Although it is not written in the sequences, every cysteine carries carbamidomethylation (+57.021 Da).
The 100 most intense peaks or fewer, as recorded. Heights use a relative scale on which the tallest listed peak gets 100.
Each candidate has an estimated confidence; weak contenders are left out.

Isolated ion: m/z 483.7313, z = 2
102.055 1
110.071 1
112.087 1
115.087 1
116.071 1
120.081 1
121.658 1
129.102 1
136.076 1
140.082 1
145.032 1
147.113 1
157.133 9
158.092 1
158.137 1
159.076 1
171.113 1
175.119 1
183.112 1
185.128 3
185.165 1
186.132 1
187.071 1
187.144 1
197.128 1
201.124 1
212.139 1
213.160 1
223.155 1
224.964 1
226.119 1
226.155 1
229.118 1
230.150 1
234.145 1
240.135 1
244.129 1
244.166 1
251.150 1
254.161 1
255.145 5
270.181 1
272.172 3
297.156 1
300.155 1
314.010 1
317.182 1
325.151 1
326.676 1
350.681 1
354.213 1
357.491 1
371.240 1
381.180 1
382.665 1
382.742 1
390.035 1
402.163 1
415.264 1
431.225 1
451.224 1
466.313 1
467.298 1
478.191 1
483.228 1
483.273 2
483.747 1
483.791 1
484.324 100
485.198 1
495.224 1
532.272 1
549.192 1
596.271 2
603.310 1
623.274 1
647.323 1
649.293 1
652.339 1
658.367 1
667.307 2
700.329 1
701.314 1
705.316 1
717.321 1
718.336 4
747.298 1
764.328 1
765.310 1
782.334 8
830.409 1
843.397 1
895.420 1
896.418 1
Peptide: ALDATNM(+15.99)SK
Chance of being right: 0.99
Modifications: oxidation on M7 | Elemental formula: C38H67N11O16S | Calculated monoisotopic mass: 965.4488 Da | Explained intensity: 23% | Precursor neutral mass: 965.448 Da | Residues whose order the peaks leave open: none
Marked peaks: 147.113 is y1 +K | 234.145 is y2 +S | 381.180 is y3 +M(+15.99) | 495.224 is y4 +N | 596.271 is y5 +T | 667.307 is y6 +A | 782.334 is y7 +D | 895.420 is y8 +L | 185.128 is b2 +AL | 300.155 is b3 +D | 129.102 is y1-H2O | 317.182 is y3-CH4SO | 431.225 is y4-CH4SO | 532.272 is y5-CH4SO | 603.310 is y6-CH4SO | 649.293 is y6-H2O | 325.151 is y6-H2O²⁺ | 718.336 is y7-CH4SO | 764.328 is y7-H2O | 765.310 is y7-NH3 | 382.665 is y7-H2O²⁺ | 157.133 is a2 | 159.076 is int DA-CO | 187.071 is int DA | 201.124 is int LD-CO | 229.118 is int LD | 402.163 is int DATN | 158.137 is a2+i | 186.132 is b2+i | 896.418 is y8+i

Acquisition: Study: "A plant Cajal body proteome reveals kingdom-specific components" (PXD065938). The sample originates from Nicotiana benthamiana. Recorded for this sample: material: leaf nuclear fractions and isolated Cajal bodies; extract: fluorescence-activated sorted nuclei and particles, crosslink reversed; method: label-free, Orbitrap Exploris 480, top20 HCD; pooled peak list. Digestion enzyme: trypsin. Fragment m/z values are singly charged equivalents where a charge could be assigned, and as recorded otherwise.